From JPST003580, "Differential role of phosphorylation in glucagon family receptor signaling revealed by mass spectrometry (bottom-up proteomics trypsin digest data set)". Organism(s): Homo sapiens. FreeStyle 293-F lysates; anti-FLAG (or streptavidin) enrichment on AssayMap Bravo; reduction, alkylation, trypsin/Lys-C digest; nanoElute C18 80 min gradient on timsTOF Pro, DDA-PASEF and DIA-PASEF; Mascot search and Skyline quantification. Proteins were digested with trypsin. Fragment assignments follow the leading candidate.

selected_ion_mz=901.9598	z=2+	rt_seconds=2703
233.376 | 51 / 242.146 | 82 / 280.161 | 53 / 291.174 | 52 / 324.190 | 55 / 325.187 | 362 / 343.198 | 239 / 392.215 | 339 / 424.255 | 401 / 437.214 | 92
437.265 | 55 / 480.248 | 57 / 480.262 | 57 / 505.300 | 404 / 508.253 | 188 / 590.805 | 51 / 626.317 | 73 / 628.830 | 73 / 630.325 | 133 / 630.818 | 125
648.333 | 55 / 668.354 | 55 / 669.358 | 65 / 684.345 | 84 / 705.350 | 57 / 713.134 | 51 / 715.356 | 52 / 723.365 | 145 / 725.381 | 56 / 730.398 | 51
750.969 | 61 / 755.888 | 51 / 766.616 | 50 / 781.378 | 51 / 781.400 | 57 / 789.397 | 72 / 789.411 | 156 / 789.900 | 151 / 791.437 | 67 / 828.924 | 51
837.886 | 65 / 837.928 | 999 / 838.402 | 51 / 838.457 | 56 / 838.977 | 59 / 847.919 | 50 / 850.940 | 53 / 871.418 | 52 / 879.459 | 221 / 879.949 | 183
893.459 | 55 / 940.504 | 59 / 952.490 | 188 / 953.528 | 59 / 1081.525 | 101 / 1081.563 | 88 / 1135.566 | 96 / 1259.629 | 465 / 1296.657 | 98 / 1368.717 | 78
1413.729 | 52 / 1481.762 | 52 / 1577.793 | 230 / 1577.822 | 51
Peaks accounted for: y4 (392.22), y5 (505.30), y6 (668.35), y8 (952.49), y9 (1081.53), y11^2+ (648.33), y14 (1577.79), y14^2+ (789.40), y15^2+ (837.93), b4 (437.21), b5 (508.25), b10 (1135.57), y15-18^2+ (828.92), b7-17 (705.35), precursor-17^2+ (893.46), int(PNATLE) (626.32)
Best hit: (cam)-APPNATLEHFYLTSGK (0.90)
Chemical formula: C82H123N21O25
Error: +2.9 ppm
Bond coverage: 9 of 15
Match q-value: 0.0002
Source protein: Ceramide synthase 2 (CERS2, Q96G23)
Location: 78-93